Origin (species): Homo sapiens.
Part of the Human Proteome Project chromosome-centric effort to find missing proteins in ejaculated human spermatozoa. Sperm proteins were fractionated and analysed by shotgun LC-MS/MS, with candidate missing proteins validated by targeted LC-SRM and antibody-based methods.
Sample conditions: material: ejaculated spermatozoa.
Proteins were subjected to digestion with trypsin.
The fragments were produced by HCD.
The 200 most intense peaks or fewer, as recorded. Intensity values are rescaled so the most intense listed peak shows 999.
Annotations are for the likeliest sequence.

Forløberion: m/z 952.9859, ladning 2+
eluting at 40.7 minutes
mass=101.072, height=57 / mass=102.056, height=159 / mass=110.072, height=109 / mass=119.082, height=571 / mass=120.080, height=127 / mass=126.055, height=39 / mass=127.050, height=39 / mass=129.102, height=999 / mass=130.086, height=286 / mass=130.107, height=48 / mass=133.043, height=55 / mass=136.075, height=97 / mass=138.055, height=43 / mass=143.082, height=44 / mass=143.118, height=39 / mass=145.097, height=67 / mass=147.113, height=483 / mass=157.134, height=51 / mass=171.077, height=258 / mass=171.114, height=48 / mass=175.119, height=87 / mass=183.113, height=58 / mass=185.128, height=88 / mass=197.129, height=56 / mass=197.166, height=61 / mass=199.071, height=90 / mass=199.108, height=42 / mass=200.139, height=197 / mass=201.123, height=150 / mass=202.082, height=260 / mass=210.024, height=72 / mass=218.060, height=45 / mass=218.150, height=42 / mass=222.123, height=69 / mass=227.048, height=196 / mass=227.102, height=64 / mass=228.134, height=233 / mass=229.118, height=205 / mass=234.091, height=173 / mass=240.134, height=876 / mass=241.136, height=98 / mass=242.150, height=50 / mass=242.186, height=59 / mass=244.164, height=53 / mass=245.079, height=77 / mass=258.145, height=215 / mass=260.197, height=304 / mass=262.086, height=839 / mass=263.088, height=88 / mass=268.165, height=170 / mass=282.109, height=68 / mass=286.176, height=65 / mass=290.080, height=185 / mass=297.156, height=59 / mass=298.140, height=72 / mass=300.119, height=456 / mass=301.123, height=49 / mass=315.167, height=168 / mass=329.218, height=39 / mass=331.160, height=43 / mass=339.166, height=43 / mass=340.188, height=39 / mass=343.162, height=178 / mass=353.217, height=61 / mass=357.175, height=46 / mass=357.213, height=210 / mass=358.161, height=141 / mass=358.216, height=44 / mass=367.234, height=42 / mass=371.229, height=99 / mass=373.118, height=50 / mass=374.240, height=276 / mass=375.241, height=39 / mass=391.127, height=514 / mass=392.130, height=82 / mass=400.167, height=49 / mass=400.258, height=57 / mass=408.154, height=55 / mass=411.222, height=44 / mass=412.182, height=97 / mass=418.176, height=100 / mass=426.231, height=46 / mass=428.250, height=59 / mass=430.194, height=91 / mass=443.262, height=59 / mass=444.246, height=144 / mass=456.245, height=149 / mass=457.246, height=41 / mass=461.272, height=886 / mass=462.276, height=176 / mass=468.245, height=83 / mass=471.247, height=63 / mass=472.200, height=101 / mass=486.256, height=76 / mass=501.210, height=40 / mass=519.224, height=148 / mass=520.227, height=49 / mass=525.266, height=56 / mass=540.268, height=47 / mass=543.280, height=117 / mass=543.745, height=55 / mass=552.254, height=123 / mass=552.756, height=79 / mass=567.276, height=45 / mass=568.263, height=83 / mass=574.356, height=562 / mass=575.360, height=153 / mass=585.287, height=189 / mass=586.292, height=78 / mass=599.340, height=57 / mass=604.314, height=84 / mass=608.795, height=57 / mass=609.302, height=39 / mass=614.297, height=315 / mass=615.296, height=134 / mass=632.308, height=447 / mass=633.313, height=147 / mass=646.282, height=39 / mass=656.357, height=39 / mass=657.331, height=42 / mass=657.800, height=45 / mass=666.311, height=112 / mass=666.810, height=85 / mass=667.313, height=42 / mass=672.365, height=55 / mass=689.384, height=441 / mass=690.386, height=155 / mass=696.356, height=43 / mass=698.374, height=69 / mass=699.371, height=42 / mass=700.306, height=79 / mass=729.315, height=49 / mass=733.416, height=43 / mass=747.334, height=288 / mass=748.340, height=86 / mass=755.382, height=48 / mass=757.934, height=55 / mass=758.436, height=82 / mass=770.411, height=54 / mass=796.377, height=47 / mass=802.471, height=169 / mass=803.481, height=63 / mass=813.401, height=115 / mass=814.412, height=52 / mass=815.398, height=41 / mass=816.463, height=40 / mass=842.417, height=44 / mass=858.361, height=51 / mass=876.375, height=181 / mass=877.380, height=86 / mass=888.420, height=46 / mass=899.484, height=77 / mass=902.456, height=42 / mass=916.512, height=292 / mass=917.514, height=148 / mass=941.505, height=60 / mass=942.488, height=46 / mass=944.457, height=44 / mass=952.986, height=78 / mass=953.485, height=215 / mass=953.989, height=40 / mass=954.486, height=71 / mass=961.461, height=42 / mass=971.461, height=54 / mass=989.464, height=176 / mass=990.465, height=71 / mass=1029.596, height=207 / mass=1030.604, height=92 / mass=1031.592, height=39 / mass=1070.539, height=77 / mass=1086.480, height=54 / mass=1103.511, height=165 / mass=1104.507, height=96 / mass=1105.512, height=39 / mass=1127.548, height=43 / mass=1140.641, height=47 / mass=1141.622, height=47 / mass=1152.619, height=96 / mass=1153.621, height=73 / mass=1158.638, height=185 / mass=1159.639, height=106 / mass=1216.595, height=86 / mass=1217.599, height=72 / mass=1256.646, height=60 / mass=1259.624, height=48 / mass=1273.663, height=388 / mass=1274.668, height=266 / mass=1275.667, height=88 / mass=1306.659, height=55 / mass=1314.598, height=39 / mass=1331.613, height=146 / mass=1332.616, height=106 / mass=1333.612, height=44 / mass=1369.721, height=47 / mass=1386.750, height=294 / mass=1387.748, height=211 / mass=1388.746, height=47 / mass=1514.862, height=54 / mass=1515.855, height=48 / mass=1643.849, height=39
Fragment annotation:
y(1)+ +K 147.11
y(2)+ +I 260.20
y(3)+ +N 374.24
y(4)+ +S 461.27
y(5)+ +I 574.36
y(6)+ +D 689.38
y(7)+ +I 802.47
y(8)+ +N 916.51
y(9)+ +L 1029.60
y(10)+ +E 1158.64
y(11)+ +D 1273.66
y(12)+ +L 1386.75
y(15)++ +C(cam)EK 902.46
b(2)+ +TC(cam) 262.09
b(3)+ +E 391.13
b(4)+ +K 519.22
b(5)+ +L 632.31
b(6)+ +D 747.33
b(7)+ +E 876.38
b(8)+ +L 989.46
b(9)+ +N 1103.51
b(9)++ 552.25
b(10)+ +I 1216.60
b(10)++ 608.80
b(11)+ +D 1331.61
b(11)++ 666.31
y(1)-H2O+ 129.10
y(1)-NH3+ 130.09
y(2)-H2O+ 242.19
y(3)-NH3+ 357.21
y(4)-H2O+ 443.26
y(4)-NH3+ 444.25
y(8)-NH3+ 899.48
y(11)-NH3+ 1256.65
y(12)-NH3+ 1369.72
b(3)-H2O+ 373.12
b(4)-H2O+ 501.21
b(5)-H2O+ 614.30
b(7)-H2O+ 858.36
b(9)-NH3+ 1086.48
b(9)-NH3++ 543.75
b(11)-NH3+ 1314.60
b(11)-NH3++ 657.80
a(2)+ 234.09
a(5)+ 604.31
a(8)+ 961.46
precursor++ 952.99
int. IS-H2O 183.11
int. LN-CO 200.14
int. IS 201.12
int. SN 202.08
int. LN 228.13
int. LD 229.12
int. EK-H2O 240.13
int. DE 245.08
int. EK 258.15
int. C(cam)E 290.08
int. ISN-H2O 297.16
int. ISN 315.17
int. ELN-H2O 339.17
int. NID 343.16
int. EKL-H2O 353.22
int. ELN 357.18
int. LDE 358.16
int. EKL 371.23
int. C(cam)EK-H2O 400.17
int. C(cam)EK 418.18
int. ISNI 428.25
int. DISN 430.19
int. LNID 456.25
int. LDEL 471.25
int. DELN 472.20
int. EKLD 486.26
immonium E 102.06
immonium C(cam) 133.04
y(1)-H2O+ isotope 130.11
int. EK-H2O isotope 241.14
b(2)+ isotope 263.09
y(3)-NH3+ isotope 358.22
y(3)+ isotope 375.24
b(3)+ isotope 392.13
int. LNID isotope 457.25
y(4)+ isotope 462.28
b(4)+ isotope 520.23
b(9)++ isotope 552.76
y(5)+ isotope 575.36
b(10)++ isotope 609.30
b(5)-H2O+ isotope 615.30
b(5)+ isotope 633.31
b(11)++ isotope 666.81
b(11)++ 2nd isotope 667.31
y(6)+ isotope 690.39
b(6)+ isotope 748.34
y(7)+ isotope 803.48
b(7)+ isotope 877.38
y(8)+ isotope 917.51
b(8)+ isotope 990.47
y(9)+ isotope 1030.60
b(9)+ isotope 1104.51
b(9)+ 2nd isotope 1105.51
y(10)+ isotope 1159.64
b(10)+ isotope 1217.60
y(11)+ isotope 1274.67
y(11)+ 2nd isotope 1275.67
b(11)+ isotope 1332.62
b(11)+ 2nd isotope 1333.61
y(12)+ isotope 1387.75
y(12)+ 2nd isotope 1388.75
Proposed sequence: TC(cam)EKLDELNIDISNIK (99%)
Elemental formula: C80H137N21O30S
Monoisotopic mass: 1903.9561 Da
Share of listed intensity explained: 72%
Taxon: Homo sapiens
Measured neutral mass: 1903.957 Da
Order taken from the database: none